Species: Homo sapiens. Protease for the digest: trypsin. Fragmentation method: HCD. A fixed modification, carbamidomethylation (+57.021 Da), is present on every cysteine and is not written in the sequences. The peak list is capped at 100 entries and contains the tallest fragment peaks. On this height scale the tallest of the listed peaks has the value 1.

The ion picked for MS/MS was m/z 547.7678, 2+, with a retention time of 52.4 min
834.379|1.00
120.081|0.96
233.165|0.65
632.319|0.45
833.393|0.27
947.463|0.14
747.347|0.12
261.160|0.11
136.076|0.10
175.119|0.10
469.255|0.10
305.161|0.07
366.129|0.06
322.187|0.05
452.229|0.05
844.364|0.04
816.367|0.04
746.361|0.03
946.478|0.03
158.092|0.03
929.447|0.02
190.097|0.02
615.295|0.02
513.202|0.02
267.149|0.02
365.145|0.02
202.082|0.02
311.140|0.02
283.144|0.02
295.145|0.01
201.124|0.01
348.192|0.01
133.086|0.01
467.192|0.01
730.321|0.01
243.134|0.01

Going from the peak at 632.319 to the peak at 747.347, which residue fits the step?
They sit 115.028 apart, and that matches asparagine (N) with deamidation (residue mass 115.027).

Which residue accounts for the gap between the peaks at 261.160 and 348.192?
Peak-to-peak difference 87.032; matches serine (S), residue mass 87.032.

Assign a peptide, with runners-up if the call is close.
FLSN[Deamidated]YFFR
Estimated confidence: 0.99

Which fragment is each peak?
120.081 → imm F
136.076 → imm Y
158.092 → y1-NH3
175.119 → y1
201.124 → internal LS
233.165 → a2
261.160 → b2
267.149 → internal FF-CO
283.144 → internal YF-CO
295.145 → internal FF
305.161 → y2-NH3
311.140 → internal YF
322.187 → y2
348.192 → b3
366.129 → internal SN[Deamidated]Y
452.229 → y3-NH3
469.255 → y3
513.202 → internal SN[Deamidated]YF
615.295 → y4-NH3
632.319 → y4
730.321 → y5-NH3
747.347 → y5
816.367 → y6-H2O
834.379 → y6
929.447 → y7-H2O
947.463 → y7